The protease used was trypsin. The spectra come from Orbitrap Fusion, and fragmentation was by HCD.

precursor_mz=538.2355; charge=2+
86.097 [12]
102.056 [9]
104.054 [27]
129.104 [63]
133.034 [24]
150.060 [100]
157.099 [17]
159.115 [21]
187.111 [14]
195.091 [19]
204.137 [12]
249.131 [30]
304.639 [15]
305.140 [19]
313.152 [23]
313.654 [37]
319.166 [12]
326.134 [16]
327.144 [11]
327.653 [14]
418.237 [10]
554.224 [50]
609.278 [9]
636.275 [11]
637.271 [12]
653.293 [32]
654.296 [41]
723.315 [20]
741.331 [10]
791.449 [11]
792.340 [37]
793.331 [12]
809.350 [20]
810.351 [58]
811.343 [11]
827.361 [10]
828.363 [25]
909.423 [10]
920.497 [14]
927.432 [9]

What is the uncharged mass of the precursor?
1074.456 Da; that is (m/z − 1.00728) times 2.

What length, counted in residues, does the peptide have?
Number of residues: 10.

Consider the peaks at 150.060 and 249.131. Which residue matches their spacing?
gap=99.071; residue=valine (V); residue mass=99.068

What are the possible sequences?
GHMNNVSSVM
Confidence in the match: 0.99

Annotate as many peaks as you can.
104.054,immonium M
150.060,y1
195.091,b2
249.131,y2
326.134,b3
554.224,b5
653.293,b6
809.350,b8-H2O
827.361,b8

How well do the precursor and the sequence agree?
m/z calculated: 538.2366. Resulting error: -2.0 ppm.

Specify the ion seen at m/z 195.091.
m/z 195.091 corresponds to b2, i.e. the first 2 residues (GH), charge 1+.